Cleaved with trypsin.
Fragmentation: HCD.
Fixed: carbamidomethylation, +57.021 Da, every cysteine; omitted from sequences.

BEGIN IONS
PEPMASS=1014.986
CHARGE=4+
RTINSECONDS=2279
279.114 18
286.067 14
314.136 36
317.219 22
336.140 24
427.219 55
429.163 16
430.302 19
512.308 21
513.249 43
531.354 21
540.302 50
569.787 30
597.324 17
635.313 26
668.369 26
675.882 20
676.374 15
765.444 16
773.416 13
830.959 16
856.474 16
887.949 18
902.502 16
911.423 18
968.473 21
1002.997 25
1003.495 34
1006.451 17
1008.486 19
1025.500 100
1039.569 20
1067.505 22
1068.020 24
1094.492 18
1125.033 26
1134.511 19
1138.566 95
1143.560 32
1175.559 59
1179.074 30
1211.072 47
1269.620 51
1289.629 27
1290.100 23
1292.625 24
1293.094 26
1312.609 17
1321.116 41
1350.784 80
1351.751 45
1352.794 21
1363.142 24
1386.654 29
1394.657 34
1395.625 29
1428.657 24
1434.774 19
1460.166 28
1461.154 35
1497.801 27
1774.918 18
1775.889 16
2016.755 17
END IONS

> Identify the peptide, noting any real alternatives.
SPELIGAGDQGIMFGYATDETENYM(+15.99)PLTHHYATLLGK - fairly confident, 95%

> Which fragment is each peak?
317.219 y3 | 430.302 y4 | 531.354 y5 | 765.444 y7 | 902.502 y8 | 1039.569 y9 | 675.882 y12^2+ | 1497.801 y13 | 1774.918 y15 | 887.949 y15^2+ | 635.313 y16^3+ | 1002.997 y17^2+ | 1067.505 y18^2+ | 1125.033 y19^2+ | 1175.559 y20^2+ | 1211.072 y21^2+ | 1292.625 y22^2+ | 1321.116 y23^2+ | 1394.657 y24^2+ | 1460.166 y25^2+ | 314.136 b3 | 427.219 b4 | 540.302 b5 | 597.324 b6 | 668.369 b7 | 968.473 b10 | 1025.500 b11 | 1138.566 b12 | 1269.620 b13 | 1143.560 y20-CH4SO^2+ | 1179.074 y21-CH4SO^2+ | 1312.609 y23-NH3^2+ | 512.308 a5 | 279.114 internal-MF | 336.140 internal-MFG | 1003.495 y17^2+ 13C

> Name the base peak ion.
For m/z 1025.500, the assignment is b11: the first 11 residues (SPELIGAGDQG), charge 1+.